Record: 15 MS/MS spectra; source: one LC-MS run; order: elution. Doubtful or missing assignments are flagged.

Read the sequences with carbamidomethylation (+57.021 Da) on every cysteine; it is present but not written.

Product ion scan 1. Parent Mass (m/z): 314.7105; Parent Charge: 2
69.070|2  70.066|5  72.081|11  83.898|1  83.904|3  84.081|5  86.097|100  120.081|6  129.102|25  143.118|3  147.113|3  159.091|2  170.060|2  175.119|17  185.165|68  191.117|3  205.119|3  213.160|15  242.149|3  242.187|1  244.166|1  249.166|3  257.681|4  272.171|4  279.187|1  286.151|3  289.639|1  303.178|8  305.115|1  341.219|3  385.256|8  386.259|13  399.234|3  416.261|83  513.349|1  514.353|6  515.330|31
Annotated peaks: none made
Candidate sequences: not identified
Measured neutral mass: 627.406 Da

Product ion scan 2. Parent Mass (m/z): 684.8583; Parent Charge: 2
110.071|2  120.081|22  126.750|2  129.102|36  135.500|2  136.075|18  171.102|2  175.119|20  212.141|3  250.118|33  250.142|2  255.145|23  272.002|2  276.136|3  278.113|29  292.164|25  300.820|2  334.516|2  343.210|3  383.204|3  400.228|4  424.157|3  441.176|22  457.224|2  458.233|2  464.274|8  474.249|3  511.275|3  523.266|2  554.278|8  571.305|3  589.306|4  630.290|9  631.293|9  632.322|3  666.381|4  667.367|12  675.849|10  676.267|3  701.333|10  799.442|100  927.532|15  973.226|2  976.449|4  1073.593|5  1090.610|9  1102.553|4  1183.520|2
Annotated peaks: none made
Candidate sequences: no reliable match
Measured neutral mass: 1367.702 Da

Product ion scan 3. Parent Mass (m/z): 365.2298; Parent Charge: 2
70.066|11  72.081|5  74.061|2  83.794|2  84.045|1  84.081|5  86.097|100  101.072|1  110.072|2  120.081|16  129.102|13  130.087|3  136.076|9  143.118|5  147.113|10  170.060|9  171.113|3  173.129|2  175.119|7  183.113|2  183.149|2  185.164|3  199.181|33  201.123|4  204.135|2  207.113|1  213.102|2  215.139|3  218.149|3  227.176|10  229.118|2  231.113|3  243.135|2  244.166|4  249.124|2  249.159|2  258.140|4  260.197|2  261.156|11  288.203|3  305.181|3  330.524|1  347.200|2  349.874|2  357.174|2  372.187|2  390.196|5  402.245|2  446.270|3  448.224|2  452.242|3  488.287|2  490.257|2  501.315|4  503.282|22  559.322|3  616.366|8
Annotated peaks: 147.113 = y1, 204.135 = y2, 261.156 = y3, 390.196 = y4, 503.282 = y5, 616.366 = y6, 227.176 = b2, 129.102 = y1-H2O, 130.087 = y1-NH3, 372.187 = y4-H2O, 199.181 = a2, 215.139 = int LE-CO, 243.135 = int LE, 357.174 = int LEGG, 84.045 = imm(E-H2O), 84.081 = imm(K-NH3), 86.097 = imm(L/I)
Candidate sequences:
1) LLLEGGK | 98%
Calculated mass: 728.4432 Da
Intensity explained: 62%
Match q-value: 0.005
Protein: Trans-1,2-dihydrobenzene-1,2-diol dehydrogenase (PSYICH_LOCUS4886, A0A9P0CIA7)
Species: Psylliodes chrysocephalus
Measured neutral mass: 728.445 Da

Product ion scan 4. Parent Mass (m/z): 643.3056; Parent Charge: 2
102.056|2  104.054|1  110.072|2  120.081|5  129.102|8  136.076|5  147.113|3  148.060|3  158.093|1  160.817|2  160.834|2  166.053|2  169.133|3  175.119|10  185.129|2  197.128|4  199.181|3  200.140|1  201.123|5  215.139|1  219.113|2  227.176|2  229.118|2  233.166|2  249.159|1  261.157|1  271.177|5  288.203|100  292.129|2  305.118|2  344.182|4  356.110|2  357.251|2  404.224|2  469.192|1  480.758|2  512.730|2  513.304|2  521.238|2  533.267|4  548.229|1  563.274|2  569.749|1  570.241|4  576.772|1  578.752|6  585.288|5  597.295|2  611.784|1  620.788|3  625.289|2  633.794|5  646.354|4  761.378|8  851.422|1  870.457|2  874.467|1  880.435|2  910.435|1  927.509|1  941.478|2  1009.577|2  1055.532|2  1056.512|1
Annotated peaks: none made
Candidate sequences: none found
Measured neutral mass: 1284.597 Da

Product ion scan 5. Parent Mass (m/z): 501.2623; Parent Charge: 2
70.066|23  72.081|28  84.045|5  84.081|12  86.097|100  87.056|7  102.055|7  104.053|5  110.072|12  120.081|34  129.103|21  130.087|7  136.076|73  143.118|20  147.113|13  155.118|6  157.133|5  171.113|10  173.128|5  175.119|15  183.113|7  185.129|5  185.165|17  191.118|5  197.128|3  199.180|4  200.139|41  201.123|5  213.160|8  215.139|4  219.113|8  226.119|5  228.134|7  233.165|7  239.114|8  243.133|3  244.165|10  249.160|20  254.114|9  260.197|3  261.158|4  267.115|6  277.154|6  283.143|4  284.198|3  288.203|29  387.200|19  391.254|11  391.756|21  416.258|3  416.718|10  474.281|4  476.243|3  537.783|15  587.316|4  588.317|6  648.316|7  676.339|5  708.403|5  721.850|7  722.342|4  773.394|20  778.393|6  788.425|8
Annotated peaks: none made
Candidate sequences: no confident match
Measured neutral mass: 1000.510 Da

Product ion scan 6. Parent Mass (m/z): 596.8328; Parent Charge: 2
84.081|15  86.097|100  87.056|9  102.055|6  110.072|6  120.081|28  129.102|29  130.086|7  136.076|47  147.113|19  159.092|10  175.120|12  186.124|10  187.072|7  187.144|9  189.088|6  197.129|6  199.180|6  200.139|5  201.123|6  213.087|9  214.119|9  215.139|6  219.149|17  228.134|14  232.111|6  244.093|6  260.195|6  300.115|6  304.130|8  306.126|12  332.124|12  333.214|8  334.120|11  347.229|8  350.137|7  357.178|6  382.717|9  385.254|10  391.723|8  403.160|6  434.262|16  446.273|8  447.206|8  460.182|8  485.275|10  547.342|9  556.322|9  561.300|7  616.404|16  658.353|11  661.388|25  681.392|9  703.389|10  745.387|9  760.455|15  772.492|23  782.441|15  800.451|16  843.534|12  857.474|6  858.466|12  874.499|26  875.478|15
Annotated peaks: 147.113 = y1, 333.214 = y3, 616.404 = y6, 772.492 = y8, 843.534 = y9, 187.072 = b2, 350.137 = b3, 129.102 = y1-H2O, 130.086 = y1-NH3, 332.124 = b3-H2O, 403.160 = b4-H2O, 460.182 = b5-H2O, 102.055 = a1, 214.119 = int GVG, 228.134 = int AGV, 84.081 = imm(K-NH3), 86.097 = imm(L/I), 136.076 = imm(Y)
Candidate sequences:
1) EGYAGVGLLSVK | 90%
Calculated mass: 1191.6499 Da
Intensity explained: 42%
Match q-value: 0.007
Protein: DNA-(apurinic or apyrimidinic site) endonuclease (PSYICH_LOCUS8633, A0A9P0GAM7)
Species: Psylliodes chrysocephalus
Measured neutral mass: 1191.651 Da

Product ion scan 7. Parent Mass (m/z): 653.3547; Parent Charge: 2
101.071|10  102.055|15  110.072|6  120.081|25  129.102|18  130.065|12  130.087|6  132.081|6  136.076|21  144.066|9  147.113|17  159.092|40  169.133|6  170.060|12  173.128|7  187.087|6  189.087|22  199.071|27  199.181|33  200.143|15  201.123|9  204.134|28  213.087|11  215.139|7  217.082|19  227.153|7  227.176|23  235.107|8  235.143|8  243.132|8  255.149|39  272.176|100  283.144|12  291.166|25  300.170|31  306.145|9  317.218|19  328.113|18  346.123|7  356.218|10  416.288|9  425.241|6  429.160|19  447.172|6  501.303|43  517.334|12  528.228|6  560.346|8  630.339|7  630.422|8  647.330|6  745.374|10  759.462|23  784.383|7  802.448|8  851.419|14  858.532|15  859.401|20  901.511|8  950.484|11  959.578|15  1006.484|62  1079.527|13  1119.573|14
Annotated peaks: 147.113 = y1, 204.134 = y2, 317.218 = y3, 416.288 = y4, 517.334 = y5, 630.422 = y6, 759.462 = y7, 858.532 = y8, 959.578 = y9, 217.082 = b2, 346.123 = b3, 447.172 = b4, 129.102 = y1-H2O, 130.087 = y1-NH3, 199.071 = b2-H2O, 328.113 = b3-H2O, 429.160 = b4-H2O, 528.228 = b5-H2O, 189.087 = a2, 102.055 = imm(E)
Candidate sequences:
1) DTETVELTVLGK as its M+1 isotope | 90%
Calculated mass: 1303.6871 Da
Intensity explained: 29%
Measured neutral mass: 1304.695 Da (M+1 peak)
Further peaks fit a co-eluting peptide: WLFNDEPISGK (2+, m/z 653.33): 291.166 = y3, 300.170 = b2, 501.303 = y5, 745.374 = y7, 1006.484 = y9, 1119.573 = y10

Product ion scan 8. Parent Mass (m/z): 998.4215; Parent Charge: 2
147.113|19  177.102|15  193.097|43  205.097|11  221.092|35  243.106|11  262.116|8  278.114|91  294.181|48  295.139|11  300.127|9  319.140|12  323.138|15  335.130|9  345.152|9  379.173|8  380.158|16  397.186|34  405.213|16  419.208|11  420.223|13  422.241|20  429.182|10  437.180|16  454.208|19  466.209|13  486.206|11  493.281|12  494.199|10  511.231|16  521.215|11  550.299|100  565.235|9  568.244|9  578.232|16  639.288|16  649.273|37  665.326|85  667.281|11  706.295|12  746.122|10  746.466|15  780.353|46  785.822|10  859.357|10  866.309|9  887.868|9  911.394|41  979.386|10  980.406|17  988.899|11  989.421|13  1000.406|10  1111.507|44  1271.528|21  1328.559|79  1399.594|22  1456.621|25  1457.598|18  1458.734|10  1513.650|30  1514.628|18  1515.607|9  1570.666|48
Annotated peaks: none made
Candidate sequences: no peptide assigned
Measured neutral mass: 1994.828 Da
Seems to contain ions of: GYGFGGGAGCLSMDDGAQFK (2+, m/z 997.92): 147.113 = y1, 221.092 = b2, 278.114 = b3, 294.181 = y2, 422.241 = y3, 550.299 = y5, 665.326 = y6, 667.281 = b8, 780.353 = y7, 911.394 = y8, 1111.507 = y10, 1328.559 = y12, 1399.594 = y13, 1456.621 = y14, 1513.650 = y15, 1570.666 = y16

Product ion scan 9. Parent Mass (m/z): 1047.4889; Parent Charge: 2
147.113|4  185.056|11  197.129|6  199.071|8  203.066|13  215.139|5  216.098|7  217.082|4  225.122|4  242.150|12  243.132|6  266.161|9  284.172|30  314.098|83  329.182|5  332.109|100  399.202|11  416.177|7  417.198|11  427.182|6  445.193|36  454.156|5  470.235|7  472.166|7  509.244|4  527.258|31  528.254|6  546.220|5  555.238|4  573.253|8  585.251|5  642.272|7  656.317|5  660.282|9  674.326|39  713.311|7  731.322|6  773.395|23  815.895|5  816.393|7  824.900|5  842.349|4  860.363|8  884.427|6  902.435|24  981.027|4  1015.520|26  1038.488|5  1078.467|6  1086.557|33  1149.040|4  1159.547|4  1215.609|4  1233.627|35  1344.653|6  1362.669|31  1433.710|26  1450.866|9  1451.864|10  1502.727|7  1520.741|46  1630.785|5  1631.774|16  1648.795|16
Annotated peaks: none made
Candidate sequences: unidentified
Measured neutral mass: 2092.963 Da

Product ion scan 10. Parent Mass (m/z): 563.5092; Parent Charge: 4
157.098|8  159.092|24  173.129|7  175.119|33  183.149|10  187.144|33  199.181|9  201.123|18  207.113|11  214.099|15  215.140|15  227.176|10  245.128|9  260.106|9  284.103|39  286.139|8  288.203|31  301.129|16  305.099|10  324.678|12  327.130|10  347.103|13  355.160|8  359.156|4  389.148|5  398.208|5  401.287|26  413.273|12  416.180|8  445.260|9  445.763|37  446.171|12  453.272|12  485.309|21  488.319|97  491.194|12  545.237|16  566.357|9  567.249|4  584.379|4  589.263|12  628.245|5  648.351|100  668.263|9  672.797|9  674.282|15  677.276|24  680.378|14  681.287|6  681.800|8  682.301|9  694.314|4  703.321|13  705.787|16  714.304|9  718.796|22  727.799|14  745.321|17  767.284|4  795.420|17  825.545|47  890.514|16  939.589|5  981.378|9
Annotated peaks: none made
Candidate sequences: no confident match
Measured neutral mass: 2250.008 Da

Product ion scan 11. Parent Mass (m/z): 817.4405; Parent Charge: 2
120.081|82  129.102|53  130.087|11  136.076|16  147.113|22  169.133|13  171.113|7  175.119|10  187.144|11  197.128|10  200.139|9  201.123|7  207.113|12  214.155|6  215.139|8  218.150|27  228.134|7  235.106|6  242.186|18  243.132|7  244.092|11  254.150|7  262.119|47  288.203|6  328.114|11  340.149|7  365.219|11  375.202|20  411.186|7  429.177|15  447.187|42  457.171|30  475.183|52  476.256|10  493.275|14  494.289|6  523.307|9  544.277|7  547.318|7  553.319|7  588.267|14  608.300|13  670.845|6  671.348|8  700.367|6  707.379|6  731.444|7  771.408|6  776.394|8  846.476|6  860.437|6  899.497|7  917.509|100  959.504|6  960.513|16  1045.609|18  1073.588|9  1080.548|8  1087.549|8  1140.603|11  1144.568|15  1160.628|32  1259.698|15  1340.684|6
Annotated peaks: none made
Candidate sequences: unidentified
Measured neutral mass: 1632.866 Da

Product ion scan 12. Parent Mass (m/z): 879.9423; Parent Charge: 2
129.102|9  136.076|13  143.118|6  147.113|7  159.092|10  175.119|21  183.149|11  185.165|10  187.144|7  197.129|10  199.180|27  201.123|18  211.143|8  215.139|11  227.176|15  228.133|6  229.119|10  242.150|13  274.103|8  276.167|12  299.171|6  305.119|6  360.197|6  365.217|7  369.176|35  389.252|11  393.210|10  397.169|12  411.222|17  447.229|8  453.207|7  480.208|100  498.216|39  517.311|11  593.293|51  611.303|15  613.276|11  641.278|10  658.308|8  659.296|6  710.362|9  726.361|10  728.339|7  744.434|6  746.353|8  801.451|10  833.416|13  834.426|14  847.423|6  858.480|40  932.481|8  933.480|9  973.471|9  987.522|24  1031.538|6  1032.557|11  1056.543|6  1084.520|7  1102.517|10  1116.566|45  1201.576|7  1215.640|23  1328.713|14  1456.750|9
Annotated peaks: none made
Candidate sequences: no reliable match
Measured neutral mass: 1757.870 Da

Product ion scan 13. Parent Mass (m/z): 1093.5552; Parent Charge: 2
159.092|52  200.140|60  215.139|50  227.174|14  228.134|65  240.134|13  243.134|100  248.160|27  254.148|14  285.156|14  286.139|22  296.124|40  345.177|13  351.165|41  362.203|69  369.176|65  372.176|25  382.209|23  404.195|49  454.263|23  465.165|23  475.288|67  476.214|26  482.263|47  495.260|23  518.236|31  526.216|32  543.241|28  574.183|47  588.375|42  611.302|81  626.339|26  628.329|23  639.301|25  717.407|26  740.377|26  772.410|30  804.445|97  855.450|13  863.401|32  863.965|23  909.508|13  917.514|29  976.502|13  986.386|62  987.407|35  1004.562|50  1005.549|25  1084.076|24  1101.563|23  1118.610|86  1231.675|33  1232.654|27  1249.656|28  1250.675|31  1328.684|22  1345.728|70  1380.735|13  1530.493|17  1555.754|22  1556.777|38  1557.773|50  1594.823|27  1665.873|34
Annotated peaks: none made
Candidate sequences: no peptide assigned
Measured neutral mass: 2185.096 Da

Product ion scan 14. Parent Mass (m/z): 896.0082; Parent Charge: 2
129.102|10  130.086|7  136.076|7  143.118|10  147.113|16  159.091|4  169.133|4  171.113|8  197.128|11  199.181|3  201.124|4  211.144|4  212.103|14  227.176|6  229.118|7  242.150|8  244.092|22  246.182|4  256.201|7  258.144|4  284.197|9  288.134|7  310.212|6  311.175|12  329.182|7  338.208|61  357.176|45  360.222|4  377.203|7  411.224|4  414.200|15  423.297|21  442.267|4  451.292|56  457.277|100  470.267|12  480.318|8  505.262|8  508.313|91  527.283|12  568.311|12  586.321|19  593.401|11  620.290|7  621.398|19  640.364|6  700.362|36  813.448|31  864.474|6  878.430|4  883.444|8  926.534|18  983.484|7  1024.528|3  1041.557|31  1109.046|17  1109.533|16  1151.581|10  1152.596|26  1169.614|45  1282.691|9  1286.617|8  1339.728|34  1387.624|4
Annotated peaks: none made
Candidate sequences: unassigned
Measured neutral mass: 1790.002 Da

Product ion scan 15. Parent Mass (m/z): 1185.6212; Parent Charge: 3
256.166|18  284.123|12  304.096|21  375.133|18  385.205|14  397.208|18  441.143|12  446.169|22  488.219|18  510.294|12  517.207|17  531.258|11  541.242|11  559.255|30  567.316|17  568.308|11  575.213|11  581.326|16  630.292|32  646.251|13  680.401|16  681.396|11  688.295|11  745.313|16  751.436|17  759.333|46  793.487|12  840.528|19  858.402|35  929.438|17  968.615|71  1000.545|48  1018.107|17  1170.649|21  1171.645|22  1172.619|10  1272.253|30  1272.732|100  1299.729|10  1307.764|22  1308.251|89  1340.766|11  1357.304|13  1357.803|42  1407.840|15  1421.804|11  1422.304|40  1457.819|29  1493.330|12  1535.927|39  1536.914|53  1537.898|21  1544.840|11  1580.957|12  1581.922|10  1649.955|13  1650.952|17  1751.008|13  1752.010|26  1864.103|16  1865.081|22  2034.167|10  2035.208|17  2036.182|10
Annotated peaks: none made
Candidate sequences: unassigned
Measured neutral mass: 3553.842 Da

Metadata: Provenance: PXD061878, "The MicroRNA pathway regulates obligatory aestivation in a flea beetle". The specimen is from Psylliodes chrysocephalus. Sample conditions: material: whole body, adult females (pool of 4). Enzymatic digestion was performed using trypsin. For these measurements the instrument was Q Exactive and fragmentation was done by HCD.